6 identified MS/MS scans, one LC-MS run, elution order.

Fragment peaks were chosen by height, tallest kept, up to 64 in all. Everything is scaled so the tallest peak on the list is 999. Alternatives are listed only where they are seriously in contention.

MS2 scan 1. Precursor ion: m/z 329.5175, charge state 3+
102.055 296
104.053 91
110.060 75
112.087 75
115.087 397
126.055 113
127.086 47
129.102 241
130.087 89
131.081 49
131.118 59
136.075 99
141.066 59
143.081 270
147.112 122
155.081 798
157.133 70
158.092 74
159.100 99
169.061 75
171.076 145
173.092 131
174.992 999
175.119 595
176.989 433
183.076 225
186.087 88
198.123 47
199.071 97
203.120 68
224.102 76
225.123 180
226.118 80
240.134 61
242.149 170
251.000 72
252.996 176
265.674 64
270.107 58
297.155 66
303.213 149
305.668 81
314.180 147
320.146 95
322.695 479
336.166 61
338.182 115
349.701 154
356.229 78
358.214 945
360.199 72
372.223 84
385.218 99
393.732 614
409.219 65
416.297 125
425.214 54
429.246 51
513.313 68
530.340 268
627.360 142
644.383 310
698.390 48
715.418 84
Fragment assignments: a1 = 102.055, imm(R-NH3) = 112.087, internal AA-CO = 115.087, internal AA = 143.081, y1-NH3 = 158.092, a2 = 173.092, y1 = 175.119, b2-H2O = 183.076, internal AN = 186.087, y4^2 = 265.674, y2 = 303.213, y5-NH3^2 = 314.180, y5^2 = 322.695, y6-NH3^2 = 349.701, internal NLK = 356.229, y6^2 = 358.214, y7-NH3^2 = 385.218, y7^2 = 393.732, y3 = 416.297, y8^2 = 429.246, y4-NH3 = 513.313, y4 = 530.340, y5-NH3 = 627.360, y5 = 644.383, y6-NH3 = 698.390, y6 = 715.418
Top hit: EAAANNLKR 99%
Modified residues: none; Molecular formula: C40H71N15O14; Theoretical neutral mass: 985.5305 Da; Precursor mass error: +0.2 ppm; Bonds covered: 8 of 8

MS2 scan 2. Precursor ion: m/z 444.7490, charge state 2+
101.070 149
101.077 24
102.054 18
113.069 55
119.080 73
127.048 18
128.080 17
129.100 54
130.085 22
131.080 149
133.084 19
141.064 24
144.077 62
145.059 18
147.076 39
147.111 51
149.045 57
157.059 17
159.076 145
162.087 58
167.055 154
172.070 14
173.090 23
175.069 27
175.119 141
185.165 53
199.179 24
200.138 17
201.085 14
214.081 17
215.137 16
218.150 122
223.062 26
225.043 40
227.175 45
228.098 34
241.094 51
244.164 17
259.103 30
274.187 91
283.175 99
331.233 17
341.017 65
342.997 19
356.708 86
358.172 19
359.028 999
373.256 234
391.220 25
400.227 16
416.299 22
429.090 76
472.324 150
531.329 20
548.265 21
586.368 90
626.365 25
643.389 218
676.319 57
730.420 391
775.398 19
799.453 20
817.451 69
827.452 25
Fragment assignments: a2 = 131.080, b2-H2O = 141.064, b2 = 159.076, y1 = 175.119, b3-H2O = 228.098, internal SGN-H2O = 241.094, internal SGN = 259.103, y2 = 274.187, y7-H2O^2 = 356.708, internal SGNV = 358.172, y3 = 373.256, y8-H2O^2 = 400.227, y4 = 472.324, y5 = 586.368, y6-NH3 = 626.365, y6 = 643.389, y7 = 730.420, y8 = 817.451
Top hit: ASSGNVVVR 99%
Modified residues: none; Molecular formula: C36H65N13O13; Theoretical neutral mass: 887.4825 Da; Precursor mass error: +1.1 ppm; Bonds covered: 8 of 8

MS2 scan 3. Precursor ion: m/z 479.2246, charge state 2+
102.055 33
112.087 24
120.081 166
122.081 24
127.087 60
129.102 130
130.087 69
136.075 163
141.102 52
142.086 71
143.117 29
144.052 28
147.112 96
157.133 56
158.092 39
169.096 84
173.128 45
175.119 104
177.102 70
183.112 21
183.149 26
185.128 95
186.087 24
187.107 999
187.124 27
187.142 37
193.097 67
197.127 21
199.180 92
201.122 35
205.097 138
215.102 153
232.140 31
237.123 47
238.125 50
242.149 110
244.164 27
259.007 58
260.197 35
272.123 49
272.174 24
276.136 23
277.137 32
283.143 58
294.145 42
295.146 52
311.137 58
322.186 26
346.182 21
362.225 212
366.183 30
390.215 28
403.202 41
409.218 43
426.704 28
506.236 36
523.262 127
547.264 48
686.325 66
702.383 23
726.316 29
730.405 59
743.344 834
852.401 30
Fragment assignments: imm(R-NH3) = 112.087, imm(F) = 120.081, imm(Y) = 136.075, y1-NH3 = 158.092, y1 = 175.119, a2 = 187.107, b2 = 215.102, b3 = 272.123, y2 = 322.186, y3 = 409.218, y4-NH3 = 506.236, y4 = 523.262, y5 = 686.325, y6-NH3 = 726.316, y6 = 743.344
Top hit: DVGYNSFR 99%
Modified residues: none; Molecular formula: C42H60N12O14; Theoretical neutral mass: 956.4352 Da; Precursor mass error: -0.6 ppm; Bonds covered: 6 of 7

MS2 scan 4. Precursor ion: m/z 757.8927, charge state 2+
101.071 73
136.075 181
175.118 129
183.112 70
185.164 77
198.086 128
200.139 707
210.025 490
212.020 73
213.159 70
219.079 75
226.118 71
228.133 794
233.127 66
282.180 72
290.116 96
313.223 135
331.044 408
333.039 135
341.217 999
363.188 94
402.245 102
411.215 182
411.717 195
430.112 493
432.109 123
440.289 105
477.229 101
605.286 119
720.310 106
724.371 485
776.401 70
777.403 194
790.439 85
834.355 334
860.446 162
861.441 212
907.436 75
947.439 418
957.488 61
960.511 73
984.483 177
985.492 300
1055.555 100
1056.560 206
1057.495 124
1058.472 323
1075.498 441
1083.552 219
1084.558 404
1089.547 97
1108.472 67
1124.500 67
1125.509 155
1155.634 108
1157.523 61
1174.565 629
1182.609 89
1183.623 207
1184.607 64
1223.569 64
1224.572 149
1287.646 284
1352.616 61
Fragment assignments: imm(Q) = 101.071, internal LV-CO = 185.164, a2 = 200.139, internal LV = 213.159, b2 = 228.133, a3 = 313.223, b3 = 341.217, y3 = 363.188, b4 = 440.289, y4 = 477.229, y5 = 605.286, y6 = 720.310, y7 = 834.355, y8 = 947.439, y9-H2O = 1057.495, y9-NH3 = 1058.472, y9 = 1075.498, y10 = 1174.565, y11 = 1287.646
Top hit: NLLVQLNDQNSEK 99%
Modified residues: none; Molecular formula: C63H107N19O24; Theoretical neutral mass: 1513.7736 Da; Precursor mass error: -1.8 ppm; Bonds covered: 9 of 12

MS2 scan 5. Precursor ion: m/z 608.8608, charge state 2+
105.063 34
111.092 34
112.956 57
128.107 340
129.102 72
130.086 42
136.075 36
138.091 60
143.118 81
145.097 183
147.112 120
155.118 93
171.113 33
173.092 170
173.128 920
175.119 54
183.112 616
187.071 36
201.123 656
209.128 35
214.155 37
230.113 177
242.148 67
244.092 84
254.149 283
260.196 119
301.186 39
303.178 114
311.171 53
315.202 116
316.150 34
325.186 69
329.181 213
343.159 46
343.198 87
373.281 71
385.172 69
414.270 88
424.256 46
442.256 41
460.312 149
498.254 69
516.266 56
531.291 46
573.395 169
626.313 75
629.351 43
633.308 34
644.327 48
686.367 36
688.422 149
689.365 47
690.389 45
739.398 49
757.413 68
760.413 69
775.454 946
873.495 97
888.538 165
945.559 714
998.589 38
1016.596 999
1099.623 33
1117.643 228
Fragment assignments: y1-H2O = 129.102, y1-NH3 = 130.086, internal GI-CO = 143.118, internal TA-CO = 145.097, y1 = 147.112, internal GI = 171.113, internal TA = 173.092, a2 = 173.128, b2-H2O = 183.112, b2 = 201.123, internal TAG = 230.113, internal AGI = 242.148, b3-H2O = 254.149, y2 = 260.196, a4 = 301.186, b4-H2O = 311.171, internal ISD = 316.150, b4 = 329.181, internal TAGI = 343.198, y3 = 373.281, b5-H2O = 424.256, y4 = 460.312, y5 = 573.395, b7-H2O = 626.313, b7 = 644.327, y6 = 688.422, b8-H2O = 739.398, b8 = 757.413, y7 = 775.454, y8 = 888.538, y9 = 945.559, y10-H2O = 998.589, y10 = 1016.596, y11 = 1117.643
Top hit: VTAGISDLSLLK 99%
Modified residues: none; Molecular formula: C54H97N13O18; Theoretical neutral mass: 1215.7075 Da; Precursor mass error: -0.3 ppm; Bonds covered: 11 of 11

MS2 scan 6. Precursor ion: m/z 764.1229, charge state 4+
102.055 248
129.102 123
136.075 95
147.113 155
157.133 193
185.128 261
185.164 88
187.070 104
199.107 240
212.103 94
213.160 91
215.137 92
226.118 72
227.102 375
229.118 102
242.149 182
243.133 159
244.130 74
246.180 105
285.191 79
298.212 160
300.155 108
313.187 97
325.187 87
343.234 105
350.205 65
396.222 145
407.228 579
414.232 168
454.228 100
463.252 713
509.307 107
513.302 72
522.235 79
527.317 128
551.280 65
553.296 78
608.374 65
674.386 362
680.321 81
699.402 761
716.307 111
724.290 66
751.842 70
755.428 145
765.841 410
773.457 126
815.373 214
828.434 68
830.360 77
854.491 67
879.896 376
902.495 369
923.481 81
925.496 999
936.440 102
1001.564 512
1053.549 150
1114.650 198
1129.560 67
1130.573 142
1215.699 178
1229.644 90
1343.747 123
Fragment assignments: imm(E) = 102.055, y1-H2O = 129.102, imm(Y) = 136.075, y1 = 147.113, internal EG = 187.070, internal PN = 212.103, internal EL-CO = 215.137, b2-H2O = 226.118, b2-NH3 = 227.102, internal VE = 229.118, internal EL = 243.133, b2 = 244.130, y2 = 246.180, internal LEG = 300.155, internal PNI = 325.187, y6^2 = 350.205, internal EPNI = 454.228, y8^2 = 463.252, b4 = 522.235, internal PEPNI = 551.280, internal PNIEV = 553.296, internal PEPNIE = 680.321, y6 = 699.402, b12^2 = 716.307, b6 = 724.290, b13^2 = 765.841, b14^2 = 815.373, y7 = 828.434, b15^2 = 879.896, y8 = 925.496, b16^2 = 936.440, y10 = 1053.549
Top hit: DKFMSDGKEETYVVELEGAPEPNIEVK 99%
Modified residues: none; Molecular formula: C134H209N31O48S; Theoretical neutral mass: 3052.4587 Da; Precursor mass error: +1.2 ppm; Bonds covered: 14 of 26
Probably mixed in: IAGATLVEVPAVPYK (2+), giving b2 = 185.128, b3 = 242.149, b4 = 313.187, y3 = 407.228, b5 = 414.232, b6 = 527.317, y6 = 674.386, b8 = 755.428, y7 = 773.457, b9 = 854.491, y8 = 902.495, y9 = 1001.564, y10 = 1114.650, y11 = 1215.699, y13 = 1343.747

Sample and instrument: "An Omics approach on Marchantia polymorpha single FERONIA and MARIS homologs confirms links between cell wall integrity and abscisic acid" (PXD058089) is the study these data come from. Sample source (organism): Marchantia polymorpha. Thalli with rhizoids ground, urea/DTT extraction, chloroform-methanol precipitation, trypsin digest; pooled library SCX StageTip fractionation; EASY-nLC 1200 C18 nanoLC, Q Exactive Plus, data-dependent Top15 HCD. Sample details: run type: fraction series; material: thallus with rhizoids; pooled conditions: Tak-1, Tak-2, Mpfer-1, Mpmri-1; extract: strong cation exchange fractionation; fraction: SCX fraction 6. Digestion enzyme: trypsin. Mass spectrometer Q Exactive Plus, fragmentation HCD.